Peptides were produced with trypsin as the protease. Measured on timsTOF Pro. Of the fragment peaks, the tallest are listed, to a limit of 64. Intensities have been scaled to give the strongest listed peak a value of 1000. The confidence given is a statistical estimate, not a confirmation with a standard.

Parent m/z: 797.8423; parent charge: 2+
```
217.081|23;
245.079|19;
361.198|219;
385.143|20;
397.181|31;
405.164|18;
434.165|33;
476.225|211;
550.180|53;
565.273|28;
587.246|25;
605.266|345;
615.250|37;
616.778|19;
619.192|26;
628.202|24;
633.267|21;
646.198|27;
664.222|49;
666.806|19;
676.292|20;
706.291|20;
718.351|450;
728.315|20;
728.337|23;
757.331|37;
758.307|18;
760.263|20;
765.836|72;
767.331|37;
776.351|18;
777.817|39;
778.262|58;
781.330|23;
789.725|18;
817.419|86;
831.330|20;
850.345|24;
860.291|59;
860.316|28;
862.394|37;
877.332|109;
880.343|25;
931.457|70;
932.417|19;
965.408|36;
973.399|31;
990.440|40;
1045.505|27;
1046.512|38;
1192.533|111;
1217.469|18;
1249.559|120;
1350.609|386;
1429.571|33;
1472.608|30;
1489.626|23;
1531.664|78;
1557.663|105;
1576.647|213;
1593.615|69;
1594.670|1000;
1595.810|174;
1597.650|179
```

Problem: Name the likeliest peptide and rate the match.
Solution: DETGM[+15.9949]NNVLEDWR
Assignment confidence: very high, 99%

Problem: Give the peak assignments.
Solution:
217.081 a2
245.079 b2
361.198 y2
476.225 y3
550.180 b5
605.266 y4
664.222 b6
666.806 y11-H2O++
718.351 y5
778.262 b7
817.419 y6
877.332 b8
931.457 y7
973.399 b9-NH3
1045.505 y8
1192.533 y9
1217.469 b11-NH3
1249.559 y10
1350.609 y11
1594.670 p

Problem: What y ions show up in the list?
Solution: y2, y3, y4, y5, y6, y7, y8, y9, y10 and y11.